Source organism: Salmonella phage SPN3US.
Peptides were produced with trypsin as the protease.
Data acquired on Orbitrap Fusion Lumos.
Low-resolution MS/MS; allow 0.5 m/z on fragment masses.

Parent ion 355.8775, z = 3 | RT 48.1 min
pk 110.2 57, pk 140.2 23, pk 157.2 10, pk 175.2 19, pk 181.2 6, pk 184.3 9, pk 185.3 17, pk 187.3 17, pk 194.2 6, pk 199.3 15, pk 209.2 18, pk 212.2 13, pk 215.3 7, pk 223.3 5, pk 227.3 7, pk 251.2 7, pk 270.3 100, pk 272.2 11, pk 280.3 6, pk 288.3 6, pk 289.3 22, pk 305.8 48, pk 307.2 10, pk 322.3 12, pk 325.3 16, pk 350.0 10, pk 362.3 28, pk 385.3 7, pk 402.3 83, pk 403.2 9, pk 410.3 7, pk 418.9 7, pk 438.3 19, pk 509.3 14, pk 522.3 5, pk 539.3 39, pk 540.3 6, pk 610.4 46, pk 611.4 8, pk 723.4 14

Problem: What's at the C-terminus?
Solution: R, that is, arginine.

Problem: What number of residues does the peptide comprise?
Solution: Residues: 9.

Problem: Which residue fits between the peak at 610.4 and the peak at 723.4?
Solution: The match is leucine or isoleucine (L/I): gap 113.0, residue mass 113.1.

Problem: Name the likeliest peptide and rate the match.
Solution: QTLLAHLNR (confidence 99%)

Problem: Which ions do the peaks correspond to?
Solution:
| m/z | ion |
|---|---|
| 110.2 | immonium H |
| 157.2 | y1-H2O |
| 175.2 | y1 |
| 212.2 | b2-H2O |
| 270.3 | y4^2 |
| 272.2 | y2-NH3 |
| 289.3 | y2 |
| 305.8 | y5^2 |
| 325.3 | b3-H2O |
| 350.0 | p-H2O^3 |
| 362.3 | y6^2 |
| 385.3 | y3-NH3 |
| 402.3 | y3 |
| 403.2 | y3 isotope |
| 418.9 | y7^2 |
| 438.3 | b4-H2O |
| 509.3 | b5-H2O |
| 522.3 | y4-NH3 |
| 539.3 | y4 |
| 540.3 | y4 isotope |
| 610.4 | y5 |
| 611.4 | y5 isotope |
| 723.4 | y6 |